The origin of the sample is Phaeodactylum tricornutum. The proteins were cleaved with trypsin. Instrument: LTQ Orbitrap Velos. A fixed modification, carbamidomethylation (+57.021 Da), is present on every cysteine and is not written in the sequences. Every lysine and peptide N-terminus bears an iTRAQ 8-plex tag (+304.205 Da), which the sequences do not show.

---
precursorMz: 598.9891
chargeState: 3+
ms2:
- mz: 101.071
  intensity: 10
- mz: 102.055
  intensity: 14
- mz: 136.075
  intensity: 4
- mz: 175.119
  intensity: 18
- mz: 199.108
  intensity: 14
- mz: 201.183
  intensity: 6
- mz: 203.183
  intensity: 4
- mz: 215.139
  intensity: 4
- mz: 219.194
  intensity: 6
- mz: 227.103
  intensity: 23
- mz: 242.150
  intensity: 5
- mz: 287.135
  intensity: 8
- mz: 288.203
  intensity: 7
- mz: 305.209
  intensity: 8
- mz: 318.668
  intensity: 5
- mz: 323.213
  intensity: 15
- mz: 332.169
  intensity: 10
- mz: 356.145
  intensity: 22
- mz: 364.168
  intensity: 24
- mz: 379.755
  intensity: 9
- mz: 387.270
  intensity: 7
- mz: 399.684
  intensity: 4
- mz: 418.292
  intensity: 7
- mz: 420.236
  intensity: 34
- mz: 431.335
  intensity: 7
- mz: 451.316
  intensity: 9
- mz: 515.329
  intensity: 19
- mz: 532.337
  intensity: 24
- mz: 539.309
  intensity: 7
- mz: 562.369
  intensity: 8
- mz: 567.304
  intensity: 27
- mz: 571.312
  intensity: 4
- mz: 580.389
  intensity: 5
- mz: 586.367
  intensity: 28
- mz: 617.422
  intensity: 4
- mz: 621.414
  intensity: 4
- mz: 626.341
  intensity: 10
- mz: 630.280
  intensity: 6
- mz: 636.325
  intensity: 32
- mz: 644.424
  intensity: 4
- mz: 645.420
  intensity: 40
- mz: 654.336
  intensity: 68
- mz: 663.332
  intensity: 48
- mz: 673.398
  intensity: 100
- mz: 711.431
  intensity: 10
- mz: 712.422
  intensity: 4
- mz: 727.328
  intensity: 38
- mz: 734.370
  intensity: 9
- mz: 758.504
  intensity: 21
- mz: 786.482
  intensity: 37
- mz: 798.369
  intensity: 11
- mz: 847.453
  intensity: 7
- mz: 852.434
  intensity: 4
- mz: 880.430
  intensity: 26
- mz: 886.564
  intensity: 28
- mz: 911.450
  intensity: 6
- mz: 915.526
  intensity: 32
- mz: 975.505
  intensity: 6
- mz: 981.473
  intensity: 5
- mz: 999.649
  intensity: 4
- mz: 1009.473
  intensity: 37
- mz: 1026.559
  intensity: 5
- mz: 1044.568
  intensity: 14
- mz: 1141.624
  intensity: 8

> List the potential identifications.
DFSPEEISAQVLR - high

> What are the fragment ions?
101.071 -> Imm-Q, 102.055 -> Imm-E, 175.119 -> y1, 199.108 -> internal PE-CO, 227.103 -> internal PE, 287.135 -> internal SAQ, 288.203 -> y2, 356.145 -> internal PEE, 387.270 -> y3, 420.236 -> b1, 515.329 -> y4, 539.309 -> a2, 567.304 -> b2, 571.312 -> y10^2+, 586.367 -> y5, 626.341 -> a3, 636.325 -> b3-H2O, 654.336 -> b3, 673.398 -> y6, 786.482 -> y7, 852.434 -> a5, 880.430 -> b5, 915.526 -> y8, 1009.473 -> b6, 1026.559 -> y9-H2O, 1044.568 -> y9, 1141.624 -> y10

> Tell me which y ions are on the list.
y1, y2, y3, y4, y5, y6, y7, y8, y9 and y10.